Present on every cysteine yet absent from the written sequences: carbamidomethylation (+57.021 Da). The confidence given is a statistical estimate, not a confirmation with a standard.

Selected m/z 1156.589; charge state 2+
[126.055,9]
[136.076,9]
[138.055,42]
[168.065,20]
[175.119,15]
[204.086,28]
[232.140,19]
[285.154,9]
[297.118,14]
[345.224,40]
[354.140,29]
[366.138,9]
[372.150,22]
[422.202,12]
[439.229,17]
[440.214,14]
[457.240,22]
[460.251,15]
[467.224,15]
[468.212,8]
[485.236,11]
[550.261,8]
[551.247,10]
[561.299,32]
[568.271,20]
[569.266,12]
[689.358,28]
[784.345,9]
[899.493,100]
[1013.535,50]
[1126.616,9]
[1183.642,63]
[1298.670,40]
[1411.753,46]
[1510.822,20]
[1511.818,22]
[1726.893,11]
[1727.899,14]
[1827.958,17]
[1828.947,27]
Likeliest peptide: EANGITSEVLDGLNPIQTDLGR
Confidence: 99%
PTMs: none
Molecular formula: C97H162N28O37
From protein: Laminin subunit alpha-3 (Lama3, Q61789)
Residues: 2290-2311
Residues the ladder does not order: E1-G4, S7-E8, P15-I16
Ions assigned: y1 at 175.119 | y2 at 232.140 | y3 at 345.224 | y4 at 460.251 | y5 at 561.299 | y6 at 689.358 | y8 at 899.493 | y9 at 1013.535 | y10 at 1126.616 | y11 at 1183.642 | y12 at 1298.670 | y13 at 1411.753 | y14 at 1510.822 | y16 at 1726.893 | y17 at 1827.958 | b4 at 372.150 | b5 at 485.236 | b3-H2O at 297.118 | b4-H2O at 354.140 | b5-H2O at 467.224 | b5-NH3 at 468.212 | b6-H2O at 568.271 | b8-H2O at 784.345 | a5 at 457.240 | int. NGI at 285.154 | y14 13C at 1511.818 | y16 13C at 1727.899 | y17 13C at 1828.947

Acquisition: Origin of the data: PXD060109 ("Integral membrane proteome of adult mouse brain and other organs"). This sample is of Mus musculus origin. Experimental condition: genotype: wild type; material: lung; extract: integral membrane fraction (carbonate-extracted); time: adult. Digestion: trypsin.